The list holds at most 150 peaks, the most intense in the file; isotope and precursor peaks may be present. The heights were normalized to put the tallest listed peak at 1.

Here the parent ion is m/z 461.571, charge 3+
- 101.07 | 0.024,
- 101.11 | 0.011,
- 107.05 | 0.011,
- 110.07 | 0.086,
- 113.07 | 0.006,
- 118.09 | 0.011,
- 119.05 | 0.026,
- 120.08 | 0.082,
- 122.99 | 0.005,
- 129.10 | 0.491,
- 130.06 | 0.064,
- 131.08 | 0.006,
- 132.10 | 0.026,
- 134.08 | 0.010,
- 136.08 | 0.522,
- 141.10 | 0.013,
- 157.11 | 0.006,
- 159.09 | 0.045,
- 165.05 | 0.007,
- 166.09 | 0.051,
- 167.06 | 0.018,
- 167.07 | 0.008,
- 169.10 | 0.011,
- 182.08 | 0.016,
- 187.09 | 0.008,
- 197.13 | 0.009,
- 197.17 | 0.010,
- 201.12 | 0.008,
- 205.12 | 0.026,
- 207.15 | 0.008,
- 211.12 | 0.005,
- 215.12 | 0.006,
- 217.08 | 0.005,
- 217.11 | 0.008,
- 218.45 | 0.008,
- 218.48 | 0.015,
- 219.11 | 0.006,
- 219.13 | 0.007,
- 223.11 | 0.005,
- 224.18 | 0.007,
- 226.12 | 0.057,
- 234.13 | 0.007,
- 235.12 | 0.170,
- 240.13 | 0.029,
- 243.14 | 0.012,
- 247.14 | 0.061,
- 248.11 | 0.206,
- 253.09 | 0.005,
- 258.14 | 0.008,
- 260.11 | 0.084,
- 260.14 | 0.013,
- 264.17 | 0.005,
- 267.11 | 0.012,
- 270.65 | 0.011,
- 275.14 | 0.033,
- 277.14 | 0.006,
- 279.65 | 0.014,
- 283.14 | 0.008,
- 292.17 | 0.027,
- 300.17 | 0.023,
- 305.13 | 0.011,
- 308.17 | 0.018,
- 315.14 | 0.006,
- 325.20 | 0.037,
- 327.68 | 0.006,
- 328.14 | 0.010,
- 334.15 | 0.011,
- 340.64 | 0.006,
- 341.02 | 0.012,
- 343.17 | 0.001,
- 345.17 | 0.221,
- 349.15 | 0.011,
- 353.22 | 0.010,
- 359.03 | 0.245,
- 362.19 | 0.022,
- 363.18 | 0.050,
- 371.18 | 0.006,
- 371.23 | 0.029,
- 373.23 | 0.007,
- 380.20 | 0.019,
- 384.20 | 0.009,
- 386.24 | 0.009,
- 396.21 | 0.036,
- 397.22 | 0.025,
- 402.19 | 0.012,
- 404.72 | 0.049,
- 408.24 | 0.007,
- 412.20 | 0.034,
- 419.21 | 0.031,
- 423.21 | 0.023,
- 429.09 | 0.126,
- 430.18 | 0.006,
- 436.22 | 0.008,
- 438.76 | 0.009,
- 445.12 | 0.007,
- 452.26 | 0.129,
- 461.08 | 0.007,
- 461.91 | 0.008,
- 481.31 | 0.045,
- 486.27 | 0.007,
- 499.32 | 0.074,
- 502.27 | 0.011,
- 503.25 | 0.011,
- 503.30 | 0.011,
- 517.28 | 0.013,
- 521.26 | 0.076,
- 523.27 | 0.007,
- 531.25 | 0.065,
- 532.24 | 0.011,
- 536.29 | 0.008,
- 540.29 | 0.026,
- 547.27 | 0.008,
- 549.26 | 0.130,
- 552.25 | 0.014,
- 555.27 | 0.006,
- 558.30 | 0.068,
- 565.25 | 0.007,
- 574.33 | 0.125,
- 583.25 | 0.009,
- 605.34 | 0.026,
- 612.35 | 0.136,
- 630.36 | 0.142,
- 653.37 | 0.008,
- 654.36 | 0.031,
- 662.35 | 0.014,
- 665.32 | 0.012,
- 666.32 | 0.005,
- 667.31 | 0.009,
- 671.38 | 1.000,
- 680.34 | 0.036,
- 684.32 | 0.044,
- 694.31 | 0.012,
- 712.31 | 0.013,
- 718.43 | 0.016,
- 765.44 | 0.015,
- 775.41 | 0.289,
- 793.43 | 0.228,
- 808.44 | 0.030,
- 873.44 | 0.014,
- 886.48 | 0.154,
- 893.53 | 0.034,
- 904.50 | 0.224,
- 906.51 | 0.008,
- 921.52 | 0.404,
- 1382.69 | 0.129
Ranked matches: {"HPQWYPARQSL": "99%"}
Formula: C64H91N19O16; Share of listed intensity explained: 38%; Bonds covered: 8 of 10; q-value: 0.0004; Order taken from the database: H1-P2, R8-Q9
What each peak is: 132.10: y1; 219.13: y2; 503.30: y4; 574.33: y5; 671.38: y6; 235.12: b2; 363.18: b3; 549.26: b4; 275.14: b4²⁺; 712.31: b5; 201.12: y2-H2O; 486.27: y4-NH3; 243.14: y4-H2O²⁺; 653.37: y6-H2O; 654.36: y6-NH3; 327.68: y6-NH3²⁺; 217.11: b2-H2O; 345.17: b3-H2O; 531.25: b4-H2O; 532.24: b4-NH3; 694.31: b5-H2O; 521.26: a4; 684.32: a5; 325.20: internal PAR; 412.20: internal PQW; 540.29: internal PARQS; 101.07: imm. Q; 110.07: imm. H; 136.08: imm. Y; 159.09: imm. W

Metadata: Organism: Homo sapiens. Conditions of this sample: extract: MHC class I immunoprecipitated peptides. The analysis was done without digesting the sample with a protease. For these measurements the instrument was orbitrap.